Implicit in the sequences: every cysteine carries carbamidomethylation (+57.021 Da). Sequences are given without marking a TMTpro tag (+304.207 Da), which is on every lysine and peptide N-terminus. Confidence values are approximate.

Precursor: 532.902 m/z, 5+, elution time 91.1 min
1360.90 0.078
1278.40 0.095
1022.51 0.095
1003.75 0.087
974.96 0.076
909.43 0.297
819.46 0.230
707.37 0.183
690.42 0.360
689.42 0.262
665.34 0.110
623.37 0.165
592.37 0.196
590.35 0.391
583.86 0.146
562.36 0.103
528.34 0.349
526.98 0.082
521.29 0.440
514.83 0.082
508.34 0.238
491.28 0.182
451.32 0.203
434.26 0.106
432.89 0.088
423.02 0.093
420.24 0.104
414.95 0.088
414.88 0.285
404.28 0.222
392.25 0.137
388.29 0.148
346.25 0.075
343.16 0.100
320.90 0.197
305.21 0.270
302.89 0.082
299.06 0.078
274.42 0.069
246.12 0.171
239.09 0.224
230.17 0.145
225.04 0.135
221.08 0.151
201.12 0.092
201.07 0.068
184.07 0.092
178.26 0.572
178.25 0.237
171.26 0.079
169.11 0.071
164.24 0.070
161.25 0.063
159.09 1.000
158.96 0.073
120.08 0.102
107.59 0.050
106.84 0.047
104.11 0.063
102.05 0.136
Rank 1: SEWSDLLNDLQKDGK [99%]
Mods: only the fixed ones
Chemical formula: C99[13C]21H193N23[15N]6O37
Cleavages seen: 10 of 14
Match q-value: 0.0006
Source protein: ATP-dependent 6-phosphofructokinase, muscle type (Pfkm, P47857)
Residues: 130-144
Protein's organism: Mus musculus
Assignments: [(102.05, "imm. E"), (159.09, "imm. W"), (305.21, "whole tag"), (343.16, "int(LND)"), (392.25, "b1"), (451.32, "y1"), (508.34, "y2"), (521.29, "b2"), (528.34, "y4²⁺"), (583.86, "y5-NH3²⁺"), (592.37, "y5²⁺"), (623.37, "y3"), (707.37, "b3"), (909.43, "b5"), (1022.51, "b6")]

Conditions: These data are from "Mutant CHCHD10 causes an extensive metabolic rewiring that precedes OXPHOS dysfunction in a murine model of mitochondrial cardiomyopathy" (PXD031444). The sample under study is from Mus musculus. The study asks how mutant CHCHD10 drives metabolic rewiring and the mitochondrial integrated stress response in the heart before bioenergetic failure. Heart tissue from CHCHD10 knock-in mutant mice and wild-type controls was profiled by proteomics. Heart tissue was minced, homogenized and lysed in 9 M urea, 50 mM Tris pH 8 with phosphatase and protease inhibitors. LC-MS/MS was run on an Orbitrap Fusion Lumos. Conditions of this sample: material: heart. Digestion enzyme: trypsin. MS/MS on Orbitrap Fusion Lumos, fragmentation by HCD.